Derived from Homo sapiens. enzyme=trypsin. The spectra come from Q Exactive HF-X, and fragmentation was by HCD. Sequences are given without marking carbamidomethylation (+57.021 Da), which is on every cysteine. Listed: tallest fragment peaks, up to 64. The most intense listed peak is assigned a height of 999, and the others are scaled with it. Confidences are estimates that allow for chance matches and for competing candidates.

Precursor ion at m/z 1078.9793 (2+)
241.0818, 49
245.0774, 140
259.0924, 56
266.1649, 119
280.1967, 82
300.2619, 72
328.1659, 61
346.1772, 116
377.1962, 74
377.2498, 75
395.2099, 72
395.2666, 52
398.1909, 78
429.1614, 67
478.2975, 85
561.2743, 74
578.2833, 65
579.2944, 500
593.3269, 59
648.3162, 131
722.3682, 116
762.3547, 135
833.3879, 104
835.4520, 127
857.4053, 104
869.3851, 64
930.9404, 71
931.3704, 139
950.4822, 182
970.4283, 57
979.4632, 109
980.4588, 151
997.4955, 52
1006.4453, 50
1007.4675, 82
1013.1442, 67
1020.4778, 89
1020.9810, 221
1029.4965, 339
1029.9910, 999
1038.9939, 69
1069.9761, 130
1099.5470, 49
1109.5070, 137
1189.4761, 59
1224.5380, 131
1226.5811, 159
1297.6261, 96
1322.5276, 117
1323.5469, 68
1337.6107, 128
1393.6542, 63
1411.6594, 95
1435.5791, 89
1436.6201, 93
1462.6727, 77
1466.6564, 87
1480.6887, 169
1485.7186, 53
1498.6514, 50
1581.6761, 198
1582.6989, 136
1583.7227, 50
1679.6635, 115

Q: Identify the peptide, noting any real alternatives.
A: TPFK(+4.03)DEIDEFANS(+79.97)PSEDK(+4.03) (secure)

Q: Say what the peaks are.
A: 245.0774 [int DE], 266.1649 [y2], 280.1967 [int FK(+4.03)], 328.1659 [b3-H2O], 346.1772 [b3], 377.1962 [y3-H2O], 377.2498 [int PFK(+4.03)], 395.2099 [y3], 429.1614 [int PSED], 478.2975 [b4], 561.2743 [y5-H2O], 579.2944 [y5], 593.3269 [b5], 648.3162 [y6-H3PO4], 722.3682 [b6], 762.3547 [y7-H3PO4], 833.3879 [y8-H3PO4], 835.4520 [b7], 857.4053 [y15-H3PO4^2], 930.9404 [y16-H3PO4^2], 931.3704 [y8], 950.4822 [b8], 979.4632 [y17-H3PO4^2], 980.4588 [y9-H3PO4], 1029.9910 [precursor-H3PO4^2], 1069.9761 [precursor-H2O^2], 1109.5070 [y10-H3PO4], 1189.4761 [y10-H2O], 1224.5380 [y11-H3PO4], 1226.5811 [b10], 1297.6261 [b11], 1322.5276 [y11], 1337.6107 [y12-H3PO4], 1393.6542 [b12-H2O], 1411.6594 [b12], 1435.5791 [y12], 1466.6564 [y13-H3PO4], 1480.6887 [b13-H3PO4], 1581.6761 [y14-H3PO4], 1679.6635 [y14]

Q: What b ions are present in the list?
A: b3, b4, b5, b6, b7, b8, b10, b11 and b12.